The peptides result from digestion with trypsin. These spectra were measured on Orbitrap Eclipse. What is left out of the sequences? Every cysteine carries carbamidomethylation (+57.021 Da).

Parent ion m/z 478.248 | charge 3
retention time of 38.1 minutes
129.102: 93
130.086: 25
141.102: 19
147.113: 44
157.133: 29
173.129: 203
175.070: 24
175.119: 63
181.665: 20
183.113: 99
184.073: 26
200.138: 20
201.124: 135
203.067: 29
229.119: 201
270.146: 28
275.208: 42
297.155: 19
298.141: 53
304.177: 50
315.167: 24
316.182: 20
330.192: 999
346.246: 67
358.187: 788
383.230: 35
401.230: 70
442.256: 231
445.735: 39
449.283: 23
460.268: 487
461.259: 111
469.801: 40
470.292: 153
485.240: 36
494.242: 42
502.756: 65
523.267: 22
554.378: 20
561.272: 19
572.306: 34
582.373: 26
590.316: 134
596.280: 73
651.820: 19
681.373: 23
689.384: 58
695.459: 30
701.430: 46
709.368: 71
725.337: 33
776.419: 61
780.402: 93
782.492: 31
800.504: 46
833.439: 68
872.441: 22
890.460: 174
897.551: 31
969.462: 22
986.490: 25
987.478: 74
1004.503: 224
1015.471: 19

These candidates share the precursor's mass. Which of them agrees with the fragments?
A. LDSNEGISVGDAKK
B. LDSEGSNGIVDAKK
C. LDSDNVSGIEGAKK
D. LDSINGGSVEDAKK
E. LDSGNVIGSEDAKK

It is D, LDSINGGSVEDAKK.

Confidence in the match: 0.99
Interpreted peaks: y1-H2O at 129.102 | y1-NH3 at 130.086 | y1 at 147.113 | a2 at 201.124 | b2 at 229.119 | y2 at 275.208 | internal SIN-H2O at 297.155 | b3-H2O at 298.141 | internal SIN at 315.167 | y3 at 346.246 | y9(2+) at 445.735 | y10-NH3(2+) at 494.242 | y10(2+) at 502.756 | y5-H2O at 572.306 | y5 at 590.316 | y13-NH3(2+) at 651.820 | y6 at 689.384 | y7 at 776.419 | y8 at 833.439 | y9-H2O at 872.441 | y9 at 890.460 | y10-H2O at 986.490 | y10-NH3 at 987.478 | y10 at 1004.503
Likely co-fragmented peptide: RVVQVLSR [z=2] - y1 at 175.119 | b5 at 582.373 | b6 at 695.459 | y6 at 701.430 | b7 at 782.492 | y7 at 800.504